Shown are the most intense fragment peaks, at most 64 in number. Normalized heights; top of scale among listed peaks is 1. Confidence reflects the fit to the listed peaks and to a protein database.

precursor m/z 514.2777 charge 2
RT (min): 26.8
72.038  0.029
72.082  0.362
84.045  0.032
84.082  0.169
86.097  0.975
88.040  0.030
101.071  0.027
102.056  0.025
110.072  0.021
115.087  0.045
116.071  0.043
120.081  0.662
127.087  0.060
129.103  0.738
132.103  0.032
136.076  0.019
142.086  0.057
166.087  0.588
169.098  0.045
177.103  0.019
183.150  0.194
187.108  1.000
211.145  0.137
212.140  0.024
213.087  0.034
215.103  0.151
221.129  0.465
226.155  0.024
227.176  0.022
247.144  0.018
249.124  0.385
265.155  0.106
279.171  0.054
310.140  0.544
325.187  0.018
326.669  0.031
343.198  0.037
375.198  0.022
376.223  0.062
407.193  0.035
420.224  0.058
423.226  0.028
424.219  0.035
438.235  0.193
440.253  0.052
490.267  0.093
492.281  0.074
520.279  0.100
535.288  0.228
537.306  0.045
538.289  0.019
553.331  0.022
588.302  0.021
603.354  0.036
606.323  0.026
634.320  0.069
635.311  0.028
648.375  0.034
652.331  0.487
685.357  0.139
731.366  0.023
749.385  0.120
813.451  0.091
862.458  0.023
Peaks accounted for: 166.087 is y1+, 279.171 is y2+, 376.223 is y3+, 588.302 is y5+, 685.357 is y6+, 813.451 is y7+, 215.103 is b2+, 343.198 is b3+, 440.253 is b4+, 537.306 is b5+, 652.331 is b6+, 326.669 is b6++, 749.385 is b7+, 375.198 is b7++, 325.187 is b3-H2O+, 423.226 is b4-NH3+, 520.279 is b5-NH3+, 634.320 is b6-H2O+, 731.366 is b7-H2O+, 88.040 is a1+, 187.108 is a2+, 183.150 is internal PL-CO, 211.145 is internal PL, 213.087 is internal PD, 226.155 is internal KP, 310.140 is internal PPD, 407.193 is internal PPDP, 438.235 is internal KPPD, 72.082 is immonium V, 84.082 is immonium K-NH3, 86.097 is immonium L/I, 120.081 is immonium F
Assignment: DVKPPDPLF
Confidence: 99%
Modifications: none
Elemental formula: C49H74N10O14
Calculated monoisotopic mass: 1026.5386 Da
Explained intensity: 69%
Protein's organism: Nitrospira moscoviensis
Precursor neutral mass: 1026.541 Da
Residues whose order the peaks leave open: D1-V2

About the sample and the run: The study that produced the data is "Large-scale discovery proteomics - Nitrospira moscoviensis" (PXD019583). organism=Nitrospira moscoviensis. Sample details: strain: M-1; genome: NZ_CP011801.1; material: cells; medium: NOB mineral salts medium with nitrite; setting: membrane bioreactor, steady state; extract: membrane protein fraction (DDM solubilised). Cleaved with chymotrypsin. Spectra from Q Exactive.